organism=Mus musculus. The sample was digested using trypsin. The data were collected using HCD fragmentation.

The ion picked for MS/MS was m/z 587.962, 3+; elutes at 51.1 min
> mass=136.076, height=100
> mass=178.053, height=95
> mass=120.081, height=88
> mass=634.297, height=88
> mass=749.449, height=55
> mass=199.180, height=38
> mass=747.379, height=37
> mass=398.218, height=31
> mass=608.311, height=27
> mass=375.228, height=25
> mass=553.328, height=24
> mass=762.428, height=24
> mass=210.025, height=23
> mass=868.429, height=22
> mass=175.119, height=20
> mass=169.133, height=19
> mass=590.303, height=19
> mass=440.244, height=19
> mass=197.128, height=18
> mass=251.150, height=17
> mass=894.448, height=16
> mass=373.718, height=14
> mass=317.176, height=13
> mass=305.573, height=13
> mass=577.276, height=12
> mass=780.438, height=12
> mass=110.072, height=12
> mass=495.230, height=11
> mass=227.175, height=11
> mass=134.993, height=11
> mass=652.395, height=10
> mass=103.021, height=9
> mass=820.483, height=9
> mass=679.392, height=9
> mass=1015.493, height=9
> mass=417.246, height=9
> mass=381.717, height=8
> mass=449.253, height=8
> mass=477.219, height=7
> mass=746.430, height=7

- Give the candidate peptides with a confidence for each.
  NAAHTLPYFLGC[Carbamidomethyl]LER
Match confidence: secure

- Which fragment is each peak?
  imm H: 110.072
imm F: 120.081
imm Y: 136.076
y1: 175.119
y3: 417.246
int HTLP: 449.253
b5-H2O: 477.219
b5: 495.230
y4: 577.276
b6-H2O: 590.303
b6: 608.311
y5: 634.297
y6: 747.379
b8: 868.429
y7: 894.448
b9: 1015.493

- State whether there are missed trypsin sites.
  No.

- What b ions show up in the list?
  b5, b6, b8 and b9.

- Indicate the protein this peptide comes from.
  Procollagen galactosyltransferase 2 (Colgalt2, Q6NVG7), residues 62 to 76.

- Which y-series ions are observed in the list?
  y1, y3, y4, y5, y6 and y7.